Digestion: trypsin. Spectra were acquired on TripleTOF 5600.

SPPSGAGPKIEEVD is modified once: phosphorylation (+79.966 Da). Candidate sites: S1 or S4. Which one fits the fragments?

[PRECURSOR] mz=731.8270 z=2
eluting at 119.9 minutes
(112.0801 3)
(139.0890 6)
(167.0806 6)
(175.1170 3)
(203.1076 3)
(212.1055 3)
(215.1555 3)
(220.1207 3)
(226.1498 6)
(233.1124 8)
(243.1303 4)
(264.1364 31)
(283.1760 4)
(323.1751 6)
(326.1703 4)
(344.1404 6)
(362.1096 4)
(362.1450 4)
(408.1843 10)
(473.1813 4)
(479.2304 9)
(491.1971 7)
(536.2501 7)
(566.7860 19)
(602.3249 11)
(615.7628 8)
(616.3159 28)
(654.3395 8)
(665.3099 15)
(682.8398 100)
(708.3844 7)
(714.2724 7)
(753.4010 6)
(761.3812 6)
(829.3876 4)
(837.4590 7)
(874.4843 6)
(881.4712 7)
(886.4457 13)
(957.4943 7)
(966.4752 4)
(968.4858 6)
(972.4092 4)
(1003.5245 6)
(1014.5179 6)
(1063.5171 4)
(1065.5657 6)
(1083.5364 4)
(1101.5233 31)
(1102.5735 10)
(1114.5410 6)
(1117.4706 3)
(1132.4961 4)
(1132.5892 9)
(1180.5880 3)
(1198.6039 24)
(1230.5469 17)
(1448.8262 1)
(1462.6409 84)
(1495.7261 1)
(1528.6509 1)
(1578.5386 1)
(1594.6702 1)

It is S1, and not S4, that fits b3 at 362.1096, y11 at 1101.5233 and y12 at 1198.6039. The site of modification is S1; the peptide is S(ph)PPSGAGPKIEEVD.

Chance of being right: 99%
Peak assignments: 167.0806: b2-H3PO4; 233.1124: y2; 264.1364: b3-H3PO4; 283.1760: int. GPK; 344.1404: y3-H2O; 362.1096: b3; 408.1843: b5-H3PO4; 473.1813: y4-H2O; 479.2304: b6-H3PO4; 491.1971: y4; 536.2501: b7-H3PO4; 566.7860: b12-H3PO4 2+; 615.7628: b12 2+; 616.3159: b13-H3PO4 2+; 665.3099: b13 2+; 682.8398: parent-H3PO4 2+; 761.3812: b9-H3PO4; 874.4843: b10-H3PO4; 886.4457: y8; 957.4943: y9; 1003.5245: b11-H3PO4; 1014.5179: y10; 1083.5364: y11-H2O; 1101.5233: y11; 1180.5880: y12-H2O; 1198.6039: y12; 1230.5469: b12; 1462.6409: parent